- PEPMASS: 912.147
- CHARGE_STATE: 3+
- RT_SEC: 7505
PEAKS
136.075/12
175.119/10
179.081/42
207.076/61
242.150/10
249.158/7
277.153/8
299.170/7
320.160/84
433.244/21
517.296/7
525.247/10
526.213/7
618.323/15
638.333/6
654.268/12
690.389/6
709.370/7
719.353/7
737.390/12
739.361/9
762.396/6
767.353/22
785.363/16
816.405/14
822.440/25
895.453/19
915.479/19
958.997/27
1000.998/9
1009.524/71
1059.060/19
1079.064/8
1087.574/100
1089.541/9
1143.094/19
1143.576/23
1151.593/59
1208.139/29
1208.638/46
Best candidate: (carb)-YILQGVTSWGLGC(cam)ARPNKPGVYVR
ID confidence: strong, 90%
Could also be: none
Chemical formula: C123H192N36O33S
Explained intensity: 76%
Bonds covered: 12 of 23
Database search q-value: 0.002
Protein match: Plasminogen (PLG, P00747)
Observed mass: 2733.419 Da
Order not fixed by the main ion series: G10-L11, G12-K18, P19-V23
Fragment matches: imm(Y) = 136.075, y1 = 175.119, a1 = 179.081, b1 = 207.076, LQ internal = 242.150, LQG internal = 299.170, b2 = 320.160, b3 = 433.244, b5 = 618.323, y6 = 690.389, y13^2+ = 737.390, y15^2+ = 822.440, y16^2+ = 915.479, y17^2+ = 958.997, y18-NH3^2+ = 1000.998, y18^2+ = 1009.524, y19^2+ = 1059.060, y20^2+ = 1087.574, y21^2+ = 1151.593, y22^2+ = 1208.139, y22^2+ 13C = 1208.638

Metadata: The sample originates from Homo sapiens. Sample conditions: material: L-PRF conditioned medium; extract: conditioned medium, 3 kDa ultrafiltration. Digestion protease: trypsin. Peptides were fragmented with HCD and the spectra were recorded on LTQ Orbitrap Elite.